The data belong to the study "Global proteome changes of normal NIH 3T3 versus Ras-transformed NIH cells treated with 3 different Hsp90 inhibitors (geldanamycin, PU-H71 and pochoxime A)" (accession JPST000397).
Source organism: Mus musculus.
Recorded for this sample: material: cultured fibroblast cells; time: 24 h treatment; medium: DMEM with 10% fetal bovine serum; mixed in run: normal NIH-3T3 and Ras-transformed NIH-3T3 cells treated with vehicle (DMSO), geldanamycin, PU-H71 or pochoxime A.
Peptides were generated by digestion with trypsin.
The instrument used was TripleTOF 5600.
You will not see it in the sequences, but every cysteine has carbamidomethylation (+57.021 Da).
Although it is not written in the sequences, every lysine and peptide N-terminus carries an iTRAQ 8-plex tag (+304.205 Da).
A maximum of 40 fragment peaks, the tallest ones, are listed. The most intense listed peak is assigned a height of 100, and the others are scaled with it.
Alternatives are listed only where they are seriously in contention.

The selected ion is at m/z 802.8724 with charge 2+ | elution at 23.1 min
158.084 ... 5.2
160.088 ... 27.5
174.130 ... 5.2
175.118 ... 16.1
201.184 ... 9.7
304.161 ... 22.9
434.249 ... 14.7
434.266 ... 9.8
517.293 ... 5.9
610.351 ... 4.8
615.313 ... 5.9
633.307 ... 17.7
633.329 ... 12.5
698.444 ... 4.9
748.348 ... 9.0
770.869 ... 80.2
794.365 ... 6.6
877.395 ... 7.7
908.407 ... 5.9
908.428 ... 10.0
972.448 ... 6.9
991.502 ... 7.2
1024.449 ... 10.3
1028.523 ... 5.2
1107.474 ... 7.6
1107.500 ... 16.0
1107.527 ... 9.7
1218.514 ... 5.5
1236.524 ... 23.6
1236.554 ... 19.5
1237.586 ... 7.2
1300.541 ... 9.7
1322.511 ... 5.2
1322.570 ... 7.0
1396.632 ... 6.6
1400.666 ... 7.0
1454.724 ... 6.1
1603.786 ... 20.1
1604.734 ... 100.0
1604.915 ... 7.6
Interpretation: EM[Oxidation]FEDTVEER - 99%
Modifications: oxidation on M2 | Calculated mass: 1603.7343 Da | Mass error: -2.5 ppm | Protein's organism: Mus musculus | Observed mass: 1603.730 Da
Interpreted peaks:
y1 175.118
y2 304.161
b1 434.249
b2-CH4SO 517.293
y5-H2O 615.313
y5 633.329
y6 748.348
precursor-CH4SO++ 770.869
precursor-NH3++ 794.365
y7 877.395
b5-CH4SO 908.428
y8 1024.449
y9-CH4SO 1107.500
b8-CH4SO 1237.586
precursor 1604.734